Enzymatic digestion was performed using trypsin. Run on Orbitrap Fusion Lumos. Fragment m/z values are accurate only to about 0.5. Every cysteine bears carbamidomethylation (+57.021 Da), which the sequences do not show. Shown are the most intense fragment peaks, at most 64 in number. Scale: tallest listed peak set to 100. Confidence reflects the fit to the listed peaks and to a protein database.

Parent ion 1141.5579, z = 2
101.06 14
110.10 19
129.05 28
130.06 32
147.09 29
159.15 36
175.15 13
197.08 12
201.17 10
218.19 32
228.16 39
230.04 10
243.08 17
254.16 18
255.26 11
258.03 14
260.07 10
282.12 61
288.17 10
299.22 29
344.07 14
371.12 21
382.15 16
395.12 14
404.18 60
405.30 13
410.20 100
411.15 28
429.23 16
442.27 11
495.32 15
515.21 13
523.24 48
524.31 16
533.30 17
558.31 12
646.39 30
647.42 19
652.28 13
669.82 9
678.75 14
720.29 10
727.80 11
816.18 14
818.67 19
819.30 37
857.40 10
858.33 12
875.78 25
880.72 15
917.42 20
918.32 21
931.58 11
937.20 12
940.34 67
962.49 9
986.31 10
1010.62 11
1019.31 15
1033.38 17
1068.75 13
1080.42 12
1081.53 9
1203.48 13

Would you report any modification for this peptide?
Yes, report cyclisation to pyroglutamate on the N-terminus.

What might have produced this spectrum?
[Gln->pyro-Glu]-QAVQIEQHYGRPMDIEWAK (99%)

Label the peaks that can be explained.
147.09 is y(1), 218.19 is y(2), 404.18 is y(3), 533.30 is y(4), 646.39 is y(5), 937.20 is y(15)²⁺, 282.12 is b(3), 410.20 is b(4), 523.24 is b(5), 652.28 is b(6), 917.42 is b(8), 1080.42 is b(9), 129.05 is y(1)-H2O, 130.06 is y(1)-NH3, 515.21 is y(4)-H2O, 254.16 is a(3), 382.15 is a(4), 495.32 is a(5), 110.10 is immonium H, 159.15 is immonium W, 405.30 is y(3) 13C, 411.15 is b(4) 13C, 524.31 is b(5) 13C, 1081.53 is b(9) 13C

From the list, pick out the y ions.
y1, y2, y3, y4, y5 and y15.

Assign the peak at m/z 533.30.
The signal at m/z 533.30 is annotated y(4): the last 4 residues (EWAK), charge 1+.

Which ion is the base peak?
m/z 410.20, ion b(4), the first 4 residues (QAVQ), charge 1+.

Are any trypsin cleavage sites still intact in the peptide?
No missed sites.